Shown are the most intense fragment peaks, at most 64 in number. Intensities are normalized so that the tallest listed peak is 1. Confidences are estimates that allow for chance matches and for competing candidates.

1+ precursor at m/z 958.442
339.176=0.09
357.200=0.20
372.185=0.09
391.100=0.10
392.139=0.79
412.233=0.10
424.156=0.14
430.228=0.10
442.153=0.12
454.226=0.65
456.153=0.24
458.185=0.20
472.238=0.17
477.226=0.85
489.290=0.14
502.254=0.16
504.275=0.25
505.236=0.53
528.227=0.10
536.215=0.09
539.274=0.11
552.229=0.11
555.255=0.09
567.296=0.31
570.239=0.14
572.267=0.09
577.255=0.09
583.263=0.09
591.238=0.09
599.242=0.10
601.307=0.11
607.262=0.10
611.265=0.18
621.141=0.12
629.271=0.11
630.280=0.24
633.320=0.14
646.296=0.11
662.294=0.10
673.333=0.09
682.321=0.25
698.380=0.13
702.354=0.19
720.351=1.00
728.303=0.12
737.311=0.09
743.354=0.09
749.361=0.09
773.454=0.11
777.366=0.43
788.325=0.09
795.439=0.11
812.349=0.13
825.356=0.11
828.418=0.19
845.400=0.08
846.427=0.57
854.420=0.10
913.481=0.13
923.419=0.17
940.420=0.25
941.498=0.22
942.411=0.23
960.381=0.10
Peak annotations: 454.226 y4; 567.296 y5 +I; 682.321 y6 +D; 392.139 b3 +FED; 505.236 b4 +I; 633.320 b5 +K; 720.351 b6 +S; 777.366 b7 +G; 702.354 b6-H2O; 477.226 a4; 940.420 precursor-H2O
First choice: FEDIKSGY, firm
Mods: none | Formula: C44H63N9O15 | Calculated mass: 957.4444 Da | Backbone bonds with an ion: 6 of 7 | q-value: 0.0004 | Observed mass: 957.435 Da

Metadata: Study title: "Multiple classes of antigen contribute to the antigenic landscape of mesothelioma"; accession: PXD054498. Organism: Homo sapiens. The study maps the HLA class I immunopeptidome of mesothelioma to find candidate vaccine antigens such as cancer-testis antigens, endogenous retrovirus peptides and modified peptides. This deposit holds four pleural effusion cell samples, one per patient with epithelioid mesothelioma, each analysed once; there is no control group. The sample: material: pleural effusion cells; clinical group: epithelioid malignant pleural mesothelioma; extract: HLA class I peptides (W6/32 immunoprecipitation). No protease digestion was performed before the peptides were measured. Spectra were acquired on Bruker Daltonics timsTOF series.